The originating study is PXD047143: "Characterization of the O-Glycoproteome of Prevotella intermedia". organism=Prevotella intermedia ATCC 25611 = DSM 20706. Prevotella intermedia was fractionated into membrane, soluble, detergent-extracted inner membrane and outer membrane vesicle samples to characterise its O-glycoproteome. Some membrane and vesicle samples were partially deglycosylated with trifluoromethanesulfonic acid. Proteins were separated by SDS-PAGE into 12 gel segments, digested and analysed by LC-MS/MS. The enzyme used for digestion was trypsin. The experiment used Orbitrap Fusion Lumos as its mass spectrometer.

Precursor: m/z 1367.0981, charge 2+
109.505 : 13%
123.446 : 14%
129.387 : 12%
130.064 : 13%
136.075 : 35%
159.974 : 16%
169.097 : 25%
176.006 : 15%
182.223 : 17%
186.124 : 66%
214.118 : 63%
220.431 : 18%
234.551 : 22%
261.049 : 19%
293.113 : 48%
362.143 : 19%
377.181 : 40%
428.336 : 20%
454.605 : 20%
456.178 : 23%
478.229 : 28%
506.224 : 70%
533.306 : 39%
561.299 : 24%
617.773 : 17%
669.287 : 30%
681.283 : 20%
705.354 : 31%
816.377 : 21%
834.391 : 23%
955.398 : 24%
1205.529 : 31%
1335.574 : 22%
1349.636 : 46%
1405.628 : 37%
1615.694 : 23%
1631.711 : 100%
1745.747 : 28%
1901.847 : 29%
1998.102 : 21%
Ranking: {"NVYEYYGVNPEAENEQEGDGSNKK": 0.99}
Molecular formula: C116H169N31O46
Monoisotopic mass: 2732.1838 Da
Precursor error: -0.8 ppm
Share of listed intensity explained: 61%
Cleavages seen: 12 of 23
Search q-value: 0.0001
Taxon: Prevotella intermedia
Residues the ladder does not order: N1-V2, G7-V8, P10-E11, A12-E13, N14-Q16, G18-D19, G20-K24
Interpreted peaks:
m/z 136.075: Y immonium
m/z 186.124: a2
m/z 214.118: b2
m/z 293.113: int. YE
m/z 377.181: b3
m/z 456.178: int. YEY
m/z 478.229: a4
m/z 506.224: b4
m/z 533.306: y5
m/z 669.287: b5
m/z 705.354: y7
m/z 834.391: y8
m/z 1205.529: y11
m/z 1405.628: y13
m/z 1631.711: y15
m/z 1745.747: y16
m/z 1901.847: y18